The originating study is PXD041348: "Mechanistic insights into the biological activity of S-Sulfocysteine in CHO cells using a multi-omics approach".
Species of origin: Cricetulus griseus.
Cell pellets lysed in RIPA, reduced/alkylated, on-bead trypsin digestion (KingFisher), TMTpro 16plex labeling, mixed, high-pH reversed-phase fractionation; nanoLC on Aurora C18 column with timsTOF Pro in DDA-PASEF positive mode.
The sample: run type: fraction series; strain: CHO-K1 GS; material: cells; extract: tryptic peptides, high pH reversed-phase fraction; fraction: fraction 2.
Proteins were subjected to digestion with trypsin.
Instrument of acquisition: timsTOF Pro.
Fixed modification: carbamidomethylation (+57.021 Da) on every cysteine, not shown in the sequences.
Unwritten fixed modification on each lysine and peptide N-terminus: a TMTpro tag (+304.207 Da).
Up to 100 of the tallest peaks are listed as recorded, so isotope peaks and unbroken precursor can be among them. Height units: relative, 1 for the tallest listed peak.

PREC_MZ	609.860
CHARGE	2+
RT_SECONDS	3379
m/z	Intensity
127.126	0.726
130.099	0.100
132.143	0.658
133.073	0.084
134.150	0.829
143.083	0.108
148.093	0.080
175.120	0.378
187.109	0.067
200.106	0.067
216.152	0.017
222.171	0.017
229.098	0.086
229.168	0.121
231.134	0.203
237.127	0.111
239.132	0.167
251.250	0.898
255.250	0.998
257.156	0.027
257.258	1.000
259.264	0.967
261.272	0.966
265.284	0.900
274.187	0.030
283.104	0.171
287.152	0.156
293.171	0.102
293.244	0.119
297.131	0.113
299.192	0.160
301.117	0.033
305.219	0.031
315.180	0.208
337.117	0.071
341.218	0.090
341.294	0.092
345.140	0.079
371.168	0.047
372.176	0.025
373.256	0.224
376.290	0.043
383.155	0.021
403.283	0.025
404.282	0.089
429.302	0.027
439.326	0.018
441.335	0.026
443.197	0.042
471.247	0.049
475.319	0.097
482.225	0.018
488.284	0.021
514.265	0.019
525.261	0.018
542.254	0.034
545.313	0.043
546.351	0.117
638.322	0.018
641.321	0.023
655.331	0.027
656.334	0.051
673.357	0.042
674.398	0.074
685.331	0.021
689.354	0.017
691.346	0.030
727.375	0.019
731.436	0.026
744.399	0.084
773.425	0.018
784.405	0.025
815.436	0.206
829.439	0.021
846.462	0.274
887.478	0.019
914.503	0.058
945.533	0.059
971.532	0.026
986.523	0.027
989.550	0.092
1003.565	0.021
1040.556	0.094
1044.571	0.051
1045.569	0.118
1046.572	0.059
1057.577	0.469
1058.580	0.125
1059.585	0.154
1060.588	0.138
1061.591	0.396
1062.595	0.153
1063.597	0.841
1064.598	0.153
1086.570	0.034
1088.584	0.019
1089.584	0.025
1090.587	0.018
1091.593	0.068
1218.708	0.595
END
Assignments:
| m/z | ion |
|---|---|
| 134.150 | reporter ion |
| 127.126 | reporter ion |
| 132.143 | reporter ion |
| 1218.708 | parent |
| 175.120 | y1 |
| 846.462 | b6 |
| 373.256 | y3 |
| 815.436 | y8 |
| 546.351 | b3 |
| 475.319 | b2 |
| 404.282 | b1 |
| 744.399 | y7 |
| 945.533 | b7 |
| 656.334 | y6-NH3 |
| 376.290 | a1 |
| 673.357 | y6 |
| 274.187 | y2 |
| 731.436 | b5 |
| 488.284 | y4 |
| 829.439 | b6-NH3 |
| 727.375 | y7-NH3 |
Plausible peptides: {"VAAQGDVVR": "90%"}
Modifications: only the fixed ones | Calculated monoisotopic mass: 1217.7053 Da | Explained intensity: 27% | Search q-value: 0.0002 | Neutral mass: 1217.705 Da | Stretches of unproven order: Q4-G5